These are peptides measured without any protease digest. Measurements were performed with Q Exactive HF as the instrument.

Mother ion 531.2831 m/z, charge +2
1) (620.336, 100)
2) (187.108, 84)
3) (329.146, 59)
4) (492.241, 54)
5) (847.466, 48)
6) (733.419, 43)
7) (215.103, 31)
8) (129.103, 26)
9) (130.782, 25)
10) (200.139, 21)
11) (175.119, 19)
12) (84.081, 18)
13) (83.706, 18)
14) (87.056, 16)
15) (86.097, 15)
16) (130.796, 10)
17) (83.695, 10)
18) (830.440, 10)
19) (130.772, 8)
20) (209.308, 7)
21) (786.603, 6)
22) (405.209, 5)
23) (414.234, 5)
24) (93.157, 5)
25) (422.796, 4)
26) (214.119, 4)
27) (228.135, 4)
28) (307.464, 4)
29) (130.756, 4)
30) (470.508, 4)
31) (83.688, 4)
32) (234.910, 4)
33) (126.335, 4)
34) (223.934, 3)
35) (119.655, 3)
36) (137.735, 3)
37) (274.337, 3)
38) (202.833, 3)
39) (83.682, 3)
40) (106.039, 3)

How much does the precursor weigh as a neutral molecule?
Computed: 1060.552 Da. Method: (m/z − 1.00728) × 2.

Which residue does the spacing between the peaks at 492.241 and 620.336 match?
That is a gap of 128.095, so it matches lysine (K) (residue mass 128.095).

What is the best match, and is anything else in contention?
DVNIKSTER
Estimated probability: 0.99
Could also be: none in contention

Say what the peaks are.
| m/z | ion |
|---|---|
| 620.336 | y5 |
| 187.108 | a2 |
| 329.146 | b3 |
| 492.241 | y4 |
| 847.466 | y7 |
| 733.419 | y6 |
| 215.103 | b2 |
| 200.139 | internal-NI-CO |
| 175.119 | y1 |
| 84.081 | imm(K-NH3) |
| 87.056 | imm(N) |
| 86.097 | imm(L/I) |
| 830.440 | y7-NH3 |
| 405.209 | y3 |
| 214.119 | internal-VN |
| 228.135 | internal-NI |

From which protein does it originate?
Synaptosomal-associated protein 29 (SNAP29, O95721), residues 245 to 253.

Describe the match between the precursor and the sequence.
Against the calculated m/z of 531.2829, the error is +0.3 ppm.